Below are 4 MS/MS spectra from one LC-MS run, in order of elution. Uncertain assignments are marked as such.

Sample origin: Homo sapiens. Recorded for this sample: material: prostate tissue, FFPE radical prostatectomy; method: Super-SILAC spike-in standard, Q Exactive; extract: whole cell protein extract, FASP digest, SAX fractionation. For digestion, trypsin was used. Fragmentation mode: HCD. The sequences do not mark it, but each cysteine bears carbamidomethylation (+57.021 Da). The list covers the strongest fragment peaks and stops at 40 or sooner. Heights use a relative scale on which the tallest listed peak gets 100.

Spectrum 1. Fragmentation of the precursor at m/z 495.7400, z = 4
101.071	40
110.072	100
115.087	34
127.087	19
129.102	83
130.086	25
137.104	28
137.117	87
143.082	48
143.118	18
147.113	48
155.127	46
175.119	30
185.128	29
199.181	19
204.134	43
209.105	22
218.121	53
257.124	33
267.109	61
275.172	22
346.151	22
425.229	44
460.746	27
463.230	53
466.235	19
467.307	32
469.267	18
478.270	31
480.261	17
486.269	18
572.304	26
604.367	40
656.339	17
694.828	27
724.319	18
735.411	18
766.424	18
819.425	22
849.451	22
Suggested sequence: HEPVQPSAHHSAEPAEAGK as its M+1 isotope [high, 90%]
Mods: none; Cleavages seen: 7 of 18; Protein: Methyl-CpG-binding protein 2 (MECP2, P51608); Position in protein: 43-61
Peak identities:
101.07 → imm Q
110.07 → imm H
129.10 → y1-H2O
130.09 → y1-NH3
147.11 → y1
204.13 → y2
267.11 → b2
275.17 → y3
346.15 → b3-H2O
463.23 → b4
572.30 → y6
694.83 → y14++

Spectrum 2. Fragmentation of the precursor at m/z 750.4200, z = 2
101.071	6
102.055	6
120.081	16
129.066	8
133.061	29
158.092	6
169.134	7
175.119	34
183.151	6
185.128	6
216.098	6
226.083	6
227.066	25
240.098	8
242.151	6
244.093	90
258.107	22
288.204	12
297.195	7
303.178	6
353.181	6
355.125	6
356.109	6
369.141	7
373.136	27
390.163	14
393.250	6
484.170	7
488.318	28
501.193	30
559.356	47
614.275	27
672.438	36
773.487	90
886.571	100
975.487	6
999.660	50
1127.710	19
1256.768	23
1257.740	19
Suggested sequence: N[Deamidated]QEQLLTLASILR [low, 50%]; or NQ[Deamidated]EQLLTLASILR [low, 40%]
Protein: Heme-binding protein 2 (HEBP2, Q9Y5Z4); Position in protein: 151-163
Peak identities, assuming the first:
101.07 → imm Q
102.06 → imm E
158.09 → y1-NH3
175.12 → y1
185.13 → LA internal
216.10 → a2
226.08 → b2-H2O
227.07 → b2-NH3
240.10 → QE-H2O internal
242.15 → QL internal
244.09 → b2
258.11 → QE internal
288.20 → y2
355.13 → b3-H2O
356.11 → b3-NH3
373.14 → b3
484.17 → b4-NH3
488.32 → y4
501.19 → b4
559.36 → y5
614.28 → b5
672.44 → y6
773.49 → y7
886.57 → y8
999.66 → y9
1127.71 → y10
1256.77 → y11

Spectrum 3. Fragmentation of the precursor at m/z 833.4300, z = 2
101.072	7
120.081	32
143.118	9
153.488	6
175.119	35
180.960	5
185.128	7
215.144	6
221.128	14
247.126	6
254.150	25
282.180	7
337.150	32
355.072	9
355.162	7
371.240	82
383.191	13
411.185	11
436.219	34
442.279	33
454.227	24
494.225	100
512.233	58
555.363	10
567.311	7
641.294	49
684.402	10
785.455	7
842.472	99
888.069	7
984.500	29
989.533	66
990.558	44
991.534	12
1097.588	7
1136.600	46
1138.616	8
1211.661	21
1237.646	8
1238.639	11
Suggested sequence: Q[Deamidated]EGLTFFGTELAPVR [moderate, 75%]; or QEGLTFFGTELAPVR as its M+1 isotope [very low, 25%]
Protein: Pre-B-cell leukemia transcription factor-interacting protein 1 (PBXIP1, Q96AQ6); Position in protein: 597-611
Peak identities, assuming the first:
120.08 → imm F
175.12 → y1
185.13 → LA internal
282.18 → LAP internal
371.24 → y3
411.19 → b4-H2O
442.28 → y4
512.23 → b5-H2O
555.36 → y5
684.40 → y6
785.46 → y7
842.47 → y8
989.53 → y9
1136.60 → y10
1237.65 → y11
1238.64 → y11 13C

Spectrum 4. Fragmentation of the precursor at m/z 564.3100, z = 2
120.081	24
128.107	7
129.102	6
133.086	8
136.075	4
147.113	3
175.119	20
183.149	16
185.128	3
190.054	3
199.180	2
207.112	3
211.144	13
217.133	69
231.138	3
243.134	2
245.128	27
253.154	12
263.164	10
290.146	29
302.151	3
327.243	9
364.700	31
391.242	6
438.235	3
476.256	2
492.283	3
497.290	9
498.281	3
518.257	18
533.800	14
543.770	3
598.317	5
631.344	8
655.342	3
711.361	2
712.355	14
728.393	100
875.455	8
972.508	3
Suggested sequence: [Acetyl]-LPFPIIDDR [very high, 99%]
Mods: acetylation on the N-terminus; Cleavages seen: 7 of 8; Protein: Peroxiredoxin-6 (PRDX6, P30041); Position in protein: 98-106
Peak identities:
120.08 → imm F
128.11 → a1
175.12 → y1
183.15 → PI-CO internal
211.14 → PI internal
217.13 → PF-CO internal
245.13 → PF internal
253.15 → b2
290.15 → y2
364.70 → y6++
438.24 → y7++
518.26 → y4
631.34 → y5
711.36 → y6-NH3
728.39 → y6
875.46 → y7
972.51 → y8